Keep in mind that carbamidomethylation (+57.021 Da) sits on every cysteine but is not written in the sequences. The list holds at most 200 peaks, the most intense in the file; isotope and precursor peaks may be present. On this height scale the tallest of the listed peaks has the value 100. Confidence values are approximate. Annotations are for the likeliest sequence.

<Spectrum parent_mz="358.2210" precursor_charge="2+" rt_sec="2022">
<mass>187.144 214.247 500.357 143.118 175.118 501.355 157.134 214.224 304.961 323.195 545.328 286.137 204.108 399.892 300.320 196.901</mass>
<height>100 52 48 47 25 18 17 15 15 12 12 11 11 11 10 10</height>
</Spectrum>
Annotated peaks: 545.328 [y5] | 286.137 [b3 +GID] | 143.118 [a2]
Best candidate: GIDIGIK
How sure: 0.90
Not ruled out: n/a
Modified residues: none
Calculated monoisotopic mass: 714.4276 Da
Intensity explained: 17%
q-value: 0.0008
Protein: Putative 4-hydroxy-4-methyl-2-oxoglutarate aldolase (rraA, P9WGY3)
Location: 107-113
Protein's organism: Mycobacterium tuberculosis
Neutral mass: 714.427 Da
Order taken from the database: G1-I2, I4-K7

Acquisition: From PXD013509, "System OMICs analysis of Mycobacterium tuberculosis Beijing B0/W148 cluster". Organism(s): Mycobacterium tuberculosis. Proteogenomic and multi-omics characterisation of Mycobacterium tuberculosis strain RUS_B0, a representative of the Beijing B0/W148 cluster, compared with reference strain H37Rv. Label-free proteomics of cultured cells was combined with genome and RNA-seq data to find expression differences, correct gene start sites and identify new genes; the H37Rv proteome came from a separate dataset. Sample details: material: cells; medium: Middlebrook 7H9 with OADC; extract: whole-cell lysate, in-gel trypsin digest. The enzyme used for digestion was trypsin. The measurements were made on Q Exactive.